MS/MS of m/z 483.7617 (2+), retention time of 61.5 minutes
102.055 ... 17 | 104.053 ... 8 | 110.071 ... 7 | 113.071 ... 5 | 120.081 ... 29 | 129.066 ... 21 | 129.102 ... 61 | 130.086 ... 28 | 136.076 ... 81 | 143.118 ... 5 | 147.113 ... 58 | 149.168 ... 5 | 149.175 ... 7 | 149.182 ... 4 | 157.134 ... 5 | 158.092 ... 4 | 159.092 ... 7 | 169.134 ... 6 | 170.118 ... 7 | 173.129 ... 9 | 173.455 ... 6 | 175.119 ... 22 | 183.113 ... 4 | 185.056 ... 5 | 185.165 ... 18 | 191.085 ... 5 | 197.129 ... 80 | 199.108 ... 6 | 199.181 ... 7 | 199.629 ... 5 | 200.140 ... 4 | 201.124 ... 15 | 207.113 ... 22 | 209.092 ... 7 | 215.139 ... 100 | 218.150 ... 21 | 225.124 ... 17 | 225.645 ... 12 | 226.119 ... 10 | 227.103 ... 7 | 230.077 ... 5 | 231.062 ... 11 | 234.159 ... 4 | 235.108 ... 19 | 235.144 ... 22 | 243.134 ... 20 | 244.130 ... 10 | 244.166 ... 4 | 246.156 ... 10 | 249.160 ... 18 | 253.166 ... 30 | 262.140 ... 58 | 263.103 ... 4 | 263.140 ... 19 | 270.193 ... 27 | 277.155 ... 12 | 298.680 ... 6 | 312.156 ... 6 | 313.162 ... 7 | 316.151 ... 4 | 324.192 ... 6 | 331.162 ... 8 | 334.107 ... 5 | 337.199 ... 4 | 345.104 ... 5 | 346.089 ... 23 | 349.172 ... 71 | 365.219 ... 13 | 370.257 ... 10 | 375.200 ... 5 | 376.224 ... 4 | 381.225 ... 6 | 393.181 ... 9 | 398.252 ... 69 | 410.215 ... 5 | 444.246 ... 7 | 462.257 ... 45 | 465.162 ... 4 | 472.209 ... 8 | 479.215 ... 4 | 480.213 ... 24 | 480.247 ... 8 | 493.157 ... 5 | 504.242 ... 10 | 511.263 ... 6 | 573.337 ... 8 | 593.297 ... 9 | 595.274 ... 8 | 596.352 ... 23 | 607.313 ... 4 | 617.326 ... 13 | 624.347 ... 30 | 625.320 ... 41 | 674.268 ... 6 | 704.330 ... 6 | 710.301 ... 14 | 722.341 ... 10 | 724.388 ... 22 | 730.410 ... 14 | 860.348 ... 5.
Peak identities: 102.055 [a1] | 129.102 [y1-18] | 130.086 [y1-17] | 136.076 [imm Y] | 147.113 [y1] | 215.139 [a2] | 225.124 [b2-18] | 243.134 [b2] | 244.130 [y2-18] | 262.140 [y2] | 313.162 [y5^2+] | 316.151 [LSD internal] | 324.192 [b3-18] | 331.162 [y3-18] | 349.172 [y3] | 376.224 [IVY internal] | 444.246 [y4-18] | 462.257 [y4] | 479.215 [YLSD internal] | 607.313 [y5-18] | 625.320 [y5] | 724.388 [y6]
Rank 1: EIVYLSDK
Estimated confidence: almost certain, 99%
Molecular formula: C44H71N9O15 | Bonds covered: 6 of 7 | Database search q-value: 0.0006 | Protein: Cytidine and deoxycytidylate deaminase zinc-binding region (dctD, D5REX4) | Residues: 128-135 | Taxon: Fusobacterium nucleatum | Neutral mass: 965.509 Da | Stretches of unproven order: E1-I2
Probably co-isolated: LRQPELNDDFAK/3 at m/z 482.58, with 218.150 [y2] | 270.193 [b2] | 365.219 [y3] | 398.252 [b3] | 480.247 [y4] | 595.274 [y5] | 624.347 [b5]

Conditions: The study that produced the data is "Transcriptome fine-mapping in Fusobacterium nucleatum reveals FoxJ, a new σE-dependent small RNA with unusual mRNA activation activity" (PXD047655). Sample organism: Fusobacterium nucleatum subsp. nucleatum ATCC 23726. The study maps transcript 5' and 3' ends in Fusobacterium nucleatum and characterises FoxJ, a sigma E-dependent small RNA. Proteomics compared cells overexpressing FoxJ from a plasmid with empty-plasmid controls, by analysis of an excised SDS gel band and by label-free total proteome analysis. Gel band excision with in-gel trypsin digestion, or reduction/alkylation, acetone precipitation, Lys-C/trypsin digestion of total protein; nanoLC-MS/MS on Orbitrap Fusion ETD with EASY-nLC 1000; MaxQuant label-free quantification. Experimental condition: strain: ATCC 23726; material: cells; genome: NZ_CP028109.1. The protease used was trypsin. Acquired on Orbitrap Fusion with HCD.